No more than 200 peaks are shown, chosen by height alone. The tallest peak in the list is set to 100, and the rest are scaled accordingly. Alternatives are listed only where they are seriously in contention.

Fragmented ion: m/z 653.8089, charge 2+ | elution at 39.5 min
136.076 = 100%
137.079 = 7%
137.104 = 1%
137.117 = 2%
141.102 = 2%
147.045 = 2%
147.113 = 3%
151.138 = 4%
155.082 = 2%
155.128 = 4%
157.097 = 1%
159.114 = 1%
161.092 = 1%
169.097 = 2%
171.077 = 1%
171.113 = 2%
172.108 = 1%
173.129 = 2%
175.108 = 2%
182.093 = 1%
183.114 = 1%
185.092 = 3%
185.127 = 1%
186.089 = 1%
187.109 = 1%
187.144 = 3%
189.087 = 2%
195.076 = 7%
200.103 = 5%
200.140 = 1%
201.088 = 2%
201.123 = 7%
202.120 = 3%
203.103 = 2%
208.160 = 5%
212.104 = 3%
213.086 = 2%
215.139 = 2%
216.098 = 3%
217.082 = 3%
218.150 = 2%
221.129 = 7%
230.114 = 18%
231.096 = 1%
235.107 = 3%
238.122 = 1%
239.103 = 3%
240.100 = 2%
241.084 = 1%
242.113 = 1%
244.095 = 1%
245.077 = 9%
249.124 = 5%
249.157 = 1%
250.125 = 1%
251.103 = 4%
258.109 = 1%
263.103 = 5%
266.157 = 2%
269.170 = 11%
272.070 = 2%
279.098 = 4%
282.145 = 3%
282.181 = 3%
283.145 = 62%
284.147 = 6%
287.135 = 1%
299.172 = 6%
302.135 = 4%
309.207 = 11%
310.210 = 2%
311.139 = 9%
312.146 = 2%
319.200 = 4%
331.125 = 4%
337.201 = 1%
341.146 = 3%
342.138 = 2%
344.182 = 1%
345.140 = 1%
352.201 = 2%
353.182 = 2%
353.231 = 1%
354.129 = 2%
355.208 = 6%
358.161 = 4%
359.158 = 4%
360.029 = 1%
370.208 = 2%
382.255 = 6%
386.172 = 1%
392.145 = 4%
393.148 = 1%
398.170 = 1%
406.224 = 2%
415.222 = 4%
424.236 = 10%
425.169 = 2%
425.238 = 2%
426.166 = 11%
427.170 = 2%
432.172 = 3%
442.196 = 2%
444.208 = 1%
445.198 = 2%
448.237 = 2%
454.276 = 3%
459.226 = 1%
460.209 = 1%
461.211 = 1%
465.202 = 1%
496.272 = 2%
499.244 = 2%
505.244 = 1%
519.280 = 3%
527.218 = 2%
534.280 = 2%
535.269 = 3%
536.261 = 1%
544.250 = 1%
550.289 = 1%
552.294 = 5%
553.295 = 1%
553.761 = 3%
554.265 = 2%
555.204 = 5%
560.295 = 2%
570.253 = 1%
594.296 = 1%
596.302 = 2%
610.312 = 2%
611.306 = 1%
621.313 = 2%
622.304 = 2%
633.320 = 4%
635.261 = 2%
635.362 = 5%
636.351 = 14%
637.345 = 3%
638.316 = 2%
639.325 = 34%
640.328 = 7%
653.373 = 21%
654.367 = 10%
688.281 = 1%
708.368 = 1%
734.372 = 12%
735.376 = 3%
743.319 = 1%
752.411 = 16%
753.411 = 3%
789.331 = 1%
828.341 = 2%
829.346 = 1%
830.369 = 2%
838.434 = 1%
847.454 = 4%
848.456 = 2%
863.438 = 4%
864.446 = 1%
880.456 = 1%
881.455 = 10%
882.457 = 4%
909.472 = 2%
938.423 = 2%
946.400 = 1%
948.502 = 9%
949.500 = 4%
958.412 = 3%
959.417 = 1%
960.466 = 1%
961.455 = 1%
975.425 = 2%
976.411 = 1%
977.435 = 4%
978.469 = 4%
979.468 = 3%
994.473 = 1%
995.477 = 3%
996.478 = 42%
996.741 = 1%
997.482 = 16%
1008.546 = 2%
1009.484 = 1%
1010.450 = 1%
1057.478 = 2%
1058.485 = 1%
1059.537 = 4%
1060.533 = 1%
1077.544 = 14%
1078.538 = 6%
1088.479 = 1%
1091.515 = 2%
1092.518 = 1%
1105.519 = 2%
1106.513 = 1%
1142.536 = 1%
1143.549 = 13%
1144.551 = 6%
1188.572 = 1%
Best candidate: YFDEISQDTGK(+4) - secure
Mods: a SILAC label on K11
Theoretical neutral mass: 1305.6027 Da
Precursor mass error: +0.4 ppm
Share of listed intensity explained: 54%
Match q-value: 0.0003
Protein: Eukaryotic peptide chain release factor subunit 1 (ETF1, P62495)
Species: Homo sapiens
Neutral mass: 1305.603 Da
Stretches of unproven order: none
Marked peaks:
* 136.076 = Imm-Y
* 137.079 = Imm-Y+i
* 151.138 = y1
* 173.129 = int IS-CO
* 183.114 = int IS-H2O
* 189.087 = int DT-CO
* 201.123 = int IS
* 208.160 = y2
* 216.098 = int SQ
* 217.082 = int DT
* 235.107 = int FD-CO
* 244.095 = int QD
* 245.077 = int DE
* 263.103 = int FD
* 283.145 = a2
* 284.147 = a2+i
* 309.207 = y3
* 310.210 = y3+i
* 311.139 = b2
* 331.125 = int SQD
* 345.140 = int QDT
* 358.161 = int DEI
* 392.145 = int FDE
* 393.148 = int FDE+i
* 398.170 = a3
* 406.224 = y4-H2O
* 424.236 = y4
* 425.238 = y4+i
* 426.166 = b3
* 427.170 = b3+i
* 432.172 = int SQDT
* 444.208 = int ISQD
* 534.280 = y5-H2O
* 535.269 = y5-NH3
* 552.294 = y5
* 553.295 = y5+i
* 555.204 = b4
* 621.313 = y6-H2O
* 622.304 = y6-NH3
* 639.325 = y6
* 640.328 = y6+i
* 752.411 = y7
* 753.411 = y7+i
* 863.438 = y8-H2O
* 864.446 = y8-H2O+i
* 881.455 = y8
* 882.457 = y8+i
* 978.469 = y9-H2O
* 979.468 = y9-H2O+i
* 996.478 = y9
* 997.482 = y9+i
* 1143.549 = y10
* 1144.551 = y10+i

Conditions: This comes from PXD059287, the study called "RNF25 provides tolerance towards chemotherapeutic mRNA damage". The sample material stems from Homo sapiens. Recorded for this sample: strain: HAP1; material: cells; dose: 5 µM; time: 4 hours; extract: diGly (ubiquitin remnant) peptide enrichment. Digestion protease: trypsin. Recorded with HCD fragmentation (instrument: Q Exactive Plus).